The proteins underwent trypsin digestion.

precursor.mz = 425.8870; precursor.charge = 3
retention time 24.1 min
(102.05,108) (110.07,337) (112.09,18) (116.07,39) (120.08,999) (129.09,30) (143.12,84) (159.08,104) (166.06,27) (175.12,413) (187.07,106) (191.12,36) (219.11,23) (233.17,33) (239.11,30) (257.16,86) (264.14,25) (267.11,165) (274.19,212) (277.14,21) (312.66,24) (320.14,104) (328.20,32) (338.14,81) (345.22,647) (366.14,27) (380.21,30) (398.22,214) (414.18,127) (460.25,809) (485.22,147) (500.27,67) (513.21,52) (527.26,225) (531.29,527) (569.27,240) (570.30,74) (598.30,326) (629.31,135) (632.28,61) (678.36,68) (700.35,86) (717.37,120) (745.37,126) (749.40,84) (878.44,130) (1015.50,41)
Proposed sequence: LFHEAFADAVR (99%)
PTMs: none; Molecular formula: C59H86N16O16; Error: -1.3 ppm; Bonds covered: 9 of 10; Precursor neutral mass: 1274.639 Da; Order not fixed by the main ion series: L1-F2
Fragment matches:
mz,ion
102.05,imm(E)
110.07,imm(H)
112.09,imm(R-NH3)
120.08,imm(F)
159.08,int(AD-CO)
175.12,y1+
187.07,int(AD)
191.12,int(AF-CO)
219.11,int(AF)
233.17,a2+
239.11,int(HE-CO)
257.16,y2-NH3+
264.14,b4++
267.11,int(HE)
274.19,y2+
320.14,int(HEA-H2O)
328.20,y3-NH3+
338.14,int(HEA)
345.22,y3+
380.21,b3-H2O+
398.22,b3+
414.18,int(FHE)
460.25,y4+
485.22,int(FHEA)
527.26,b4+
531.29,y5+
570.30,a5+
598.30,b5+
678.36,y6+
717.37,a6+
745.37,b6+
749.40,y7+
878.44,y8+
1015.50,y9+